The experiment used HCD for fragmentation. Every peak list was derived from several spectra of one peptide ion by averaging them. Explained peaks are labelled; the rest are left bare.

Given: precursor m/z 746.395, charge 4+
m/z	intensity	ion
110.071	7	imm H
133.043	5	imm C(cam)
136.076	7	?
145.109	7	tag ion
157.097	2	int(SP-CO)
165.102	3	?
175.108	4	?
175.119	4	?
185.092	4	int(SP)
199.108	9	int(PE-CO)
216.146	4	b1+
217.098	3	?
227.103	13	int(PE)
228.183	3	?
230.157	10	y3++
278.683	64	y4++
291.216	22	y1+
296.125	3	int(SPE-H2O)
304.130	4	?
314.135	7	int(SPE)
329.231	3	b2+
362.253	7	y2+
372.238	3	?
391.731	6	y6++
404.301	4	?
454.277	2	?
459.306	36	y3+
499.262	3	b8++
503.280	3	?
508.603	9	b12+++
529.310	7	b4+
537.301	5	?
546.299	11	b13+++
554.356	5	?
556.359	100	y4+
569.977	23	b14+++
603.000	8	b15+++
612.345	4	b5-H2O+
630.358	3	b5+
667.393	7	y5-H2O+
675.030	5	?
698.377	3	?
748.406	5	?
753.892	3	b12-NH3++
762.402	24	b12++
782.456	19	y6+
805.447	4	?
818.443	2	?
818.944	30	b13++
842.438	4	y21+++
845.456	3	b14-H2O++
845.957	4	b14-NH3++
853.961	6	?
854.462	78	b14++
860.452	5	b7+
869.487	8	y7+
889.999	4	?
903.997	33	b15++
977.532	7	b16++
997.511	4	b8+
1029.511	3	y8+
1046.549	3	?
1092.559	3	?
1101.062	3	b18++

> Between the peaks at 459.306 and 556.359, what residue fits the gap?
For a gap of 97.053, the match is proline (P), with residue mass 97.053.

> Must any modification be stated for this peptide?
Yes, the peptide bears an iTRAQ 4-plex tag on the N-terminus, carbamidomethylation on C17 and an iTRAQ 4-plex tag on K24.

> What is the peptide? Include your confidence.
[iTRAQ4plex]-ALEATTEHIRQELAVFC[Carbamidomethyl]SPEPPAK[iTRAQ4plex]
Est. probability: 0.99

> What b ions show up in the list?
b1, b2, b4, b5, b7, b8, b12, b13, b14, b15, b16 and b18.

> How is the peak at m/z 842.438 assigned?
At m/z 842.438: y21+++, corresponding to the last 21 residues (ATTEHIRQELAVFCSPEPPAK), charge 3+.

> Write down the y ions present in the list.
y1, y2, y3, y4, y6, y7, y8 and y21.